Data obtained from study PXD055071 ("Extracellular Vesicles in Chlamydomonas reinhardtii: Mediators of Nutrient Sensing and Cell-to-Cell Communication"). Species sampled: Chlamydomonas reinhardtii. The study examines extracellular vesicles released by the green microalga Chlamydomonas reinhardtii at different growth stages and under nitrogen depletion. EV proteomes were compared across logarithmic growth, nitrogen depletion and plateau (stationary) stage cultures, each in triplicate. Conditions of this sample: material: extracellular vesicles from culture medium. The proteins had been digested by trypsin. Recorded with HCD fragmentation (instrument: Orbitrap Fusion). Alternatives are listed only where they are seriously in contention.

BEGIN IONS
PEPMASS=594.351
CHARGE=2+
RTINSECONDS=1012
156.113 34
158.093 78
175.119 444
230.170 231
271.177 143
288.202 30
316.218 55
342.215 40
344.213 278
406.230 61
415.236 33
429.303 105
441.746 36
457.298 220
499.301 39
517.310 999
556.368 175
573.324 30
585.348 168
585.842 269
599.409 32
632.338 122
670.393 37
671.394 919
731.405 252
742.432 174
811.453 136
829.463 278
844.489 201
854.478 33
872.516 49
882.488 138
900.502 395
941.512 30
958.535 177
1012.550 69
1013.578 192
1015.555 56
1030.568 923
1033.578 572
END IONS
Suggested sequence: (tmt)-NIVDASALR [99%]
Modified residues: a TMT 6/10/11-plex tag on the N-terminus; Chemical formula: C48[13C]4H91N14[15N]O16; Protein: 40S ribosomal protein S26 (CHLRE_16g682300v5, A0A2K3CV04); Residues: 43-51; Measured neutral mass: 1186.687 Da
Peak identities: 158.093: y1-NH3 | 175.119: y1 | 230.170: cleaved tag | 271.177: y2-NH3 | 288.202: y2 | 316.218: a1 | 342.215: y3-NH3 | 344.213: b1 | 429.303: a2 | 457.298: b2 | 499.301: y5-H2O | 517.310: y5 | 556.368: b3 | 585.348: p-H2O++ | 585.842: p-NH3++ | 632.338: y6 | 671.394: b4 | 731.405: y7 | 742.432: b5 | 811.453: b6-H2O | 829.463: b6 | 844.489: y8 | 882.488: b7-H2O | 900.502: b7 | 1013.578: b8